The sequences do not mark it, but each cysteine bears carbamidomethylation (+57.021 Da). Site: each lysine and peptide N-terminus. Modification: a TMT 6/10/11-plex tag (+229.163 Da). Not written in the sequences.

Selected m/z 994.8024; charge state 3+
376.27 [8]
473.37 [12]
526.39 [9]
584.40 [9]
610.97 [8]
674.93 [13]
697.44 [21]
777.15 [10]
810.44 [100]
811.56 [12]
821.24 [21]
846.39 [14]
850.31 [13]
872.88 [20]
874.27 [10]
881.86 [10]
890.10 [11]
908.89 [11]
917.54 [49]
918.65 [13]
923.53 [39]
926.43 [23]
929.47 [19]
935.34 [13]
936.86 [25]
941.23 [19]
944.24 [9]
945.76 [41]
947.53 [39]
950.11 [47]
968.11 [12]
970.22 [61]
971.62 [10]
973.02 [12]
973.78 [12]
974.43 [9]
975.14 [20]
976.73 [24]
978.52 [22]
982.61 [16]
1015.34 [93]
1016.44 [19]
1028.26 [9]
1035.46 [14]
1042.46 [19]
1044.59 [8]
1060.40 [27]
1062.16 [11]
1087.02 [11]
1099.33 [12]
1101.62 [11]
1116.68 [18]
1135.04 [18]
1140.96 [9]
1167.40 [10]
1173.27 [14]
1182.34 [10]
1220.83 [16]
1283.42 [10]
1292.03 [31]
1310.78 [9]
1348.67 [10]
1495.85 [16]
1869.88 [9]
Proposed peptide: TPGVLLPGAGGAAGFGM[+15.9949]TS[+79.9663]PPPPTS[+79.9663]PSR (favoured, 65%); alternatively TPGVLLPGAGGAAGFGM[+15.9949]TS[+79.9663]PPPPTSPS[+79.9663]R (outside chance, 20%); alternatively TPGVLLPGAGGAAGFGM[+15.9949]T[+79.9663]SPPPPTS[+79.9663]PSR (outside chance, 5%); alternatively TPGVLLPGAGGAAGFGM[+15.9949]TS[+79.9663]PPPPT[+79.9663]SPSR (outside chance, 5%)
Peak labels under the best match:
| m/z | ion |
|---|---|
| 526.39 | y4 |
| 584.40 | b4 |
| 610.97 | b12^2 |
| 674.93 | b14^2 |
| 697.44 | b5 |
| 777.15 | b16^2 |
| 810.44 | b6 |
| 811.56 | b6 M+1 |
| 821.24 | y7 |
| 846.39 | y15^2 |
| 850.31 | b17^2 |
| 872.88 | y16-18^2 |
| 881.86 | y16^2 |
| 917.54 | y17^2 |
| 935.34 | b19-98^2 |
| 945.76 | y18^2 |
| 974.43 | y19^2 |
| 1015.34 | y9 |
| 1016.44 | y9 M+1 |
| 1035.46 | b9 |
| 1087.02 | y22^2 |
| 1182.34 | y10 |
| 1283.42 | y11 |
| 1348.67 | b14 |
| 1495.85 | b15 |
| 1869.88 | b19-98 |

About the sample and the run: Organism of origin: Homo sapiens. Experimental condition: strain: HEK293T; material: cells; extract: phosphopeptide enrichment (Fe-NTA); fraction: 6. Proteins were digested with trypsin. Precursors were fragmented using CID; instrument: Orbitrap Fusion Lumos. Fragment tolerance: 0.5 m/z.